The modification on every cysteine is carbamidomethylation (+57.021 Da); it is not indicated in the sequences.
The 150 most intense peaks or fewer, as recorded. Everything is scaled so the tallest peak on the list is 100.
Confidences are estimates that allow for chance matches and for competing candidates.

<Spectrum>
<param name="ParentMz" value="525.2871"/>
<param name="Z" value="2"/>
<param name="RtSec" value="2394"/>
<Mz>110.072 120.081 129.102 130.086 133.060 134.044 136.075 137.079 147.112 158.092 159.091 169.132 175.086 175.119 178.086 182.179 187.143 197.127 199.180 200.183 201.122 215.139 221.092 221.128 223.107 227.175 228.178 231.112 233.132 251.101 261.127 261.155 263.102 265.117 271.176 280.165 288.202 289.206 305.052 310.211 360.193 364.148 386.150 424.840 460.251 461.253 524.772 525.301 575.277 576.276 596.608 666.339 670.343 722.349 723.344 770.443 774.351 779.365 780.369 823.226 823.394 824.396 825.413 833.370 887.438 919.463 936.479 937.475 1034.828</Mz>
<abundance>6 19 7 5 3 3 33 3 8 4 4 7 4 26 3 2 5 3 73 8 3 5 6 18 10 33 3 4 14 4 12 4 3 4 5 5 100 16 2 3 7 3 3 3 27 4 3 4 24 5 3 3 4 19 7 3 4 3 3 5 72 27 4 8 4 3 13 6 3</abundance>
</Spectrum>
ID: ILTFDGDIR
Certainty: 0.99
Other candidates: none found
PTMs: none | Mass error: +4.1 ppm | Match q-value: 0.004 | Neutral mass: 1048.560 Da
Matched peaks: 120.081: imm F; 158.092: y1-NH3; 175.119: y1; 187.143: internal-LT-CO; 197.127: internal-LT-H2O; 199.180: a2; 200.183: a2 M+1; 215.139: internal-LT; 227.175: b2; 228.178: b2 M+1; 263.102: internal-FD; 271.176: y2-NH3; 288.202: y2; 289.206: y2 M+1; 310.211: b3-H2O; 364.148: internal-TFD; 460.251: y4; 461.253: y4 M+1; 575.277: y5; 576.276: y5 M+1; 722.349: y6; 823.394: y7; 824.396: y7 M+1; 936.479: y8; 937.475: y8 M+1

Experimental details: Digestion: trypsin. Peptides were fragmented with HCD and the spectra were recorded on Q Exactive.